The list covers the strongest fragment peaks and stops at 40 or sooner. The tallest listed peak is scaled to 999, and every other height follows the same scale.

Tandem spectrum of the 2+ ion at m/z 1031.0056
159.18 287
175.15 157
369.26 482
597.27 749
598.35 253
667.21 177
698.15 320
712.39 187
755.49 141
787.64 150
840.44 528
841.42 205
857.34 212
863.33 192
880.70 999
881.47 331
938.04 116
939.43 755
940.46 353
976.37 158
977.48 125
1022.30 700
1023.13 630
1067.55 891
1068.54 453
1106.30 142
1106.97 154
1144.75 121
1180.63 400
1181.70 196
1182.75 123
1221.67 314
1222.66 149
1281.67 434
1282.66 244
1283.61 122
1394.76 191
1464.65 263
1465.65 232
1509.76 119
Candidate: WDSYDLTIKVQDGGNPPR
How sure: 0.99
Lower-ranked matches: none
Mods: none; Calculated mass: 2059.9963 Da; Error: +0.2 ppm; Matched intensity: 82%; Backbone bonds with an ion: 13 of 17; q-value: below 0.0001; Species: Mus musculus
Annotation: 175.15 (y1); 369.26 (y3); 597.27 (y6); 598.35 (y6 isotope); 667.21 (b5); 698.15 (y13++); 712.39 (y7); 755.49 (y14++); 840.44 (y8); 841.42 (y8 isotope); 863.33 (b7-H2O); 880.70 (y16++); 938.04 (y17++); 939.43 (y9); 940.46 (y9 isotope); 976.37 (b8-H2O); 977.48 (b8-H2O isotope); 1022.30 (prec-H2O++); 1067.55 (y10); 1068.54 (y10 isotope); 1180.63 (y11); 1181.70 (y11 isotope); 1221.67 (b10); 1222.66 (b10 isotope); 1281.67 (y12); 1282.66 (y12 isotope); 1394.76 (y13); 1464.65 (b12); 1465.65 (b12 isotope); 1509.76 (y14)

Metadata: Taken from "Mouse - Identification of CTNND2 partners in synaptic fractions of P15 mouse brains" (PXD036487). In terms of species, the sample is from Mus musculus. The sample: strain: Swiss; material: brain synaptic membrane fraction; time: postnatal day 15. Enzyme used for proteolysis: trypsin. Recorded with HCD fragmentation (instrument: Orbitrap Fusion). MS2 resolution: low (0.5 m/z tolerance).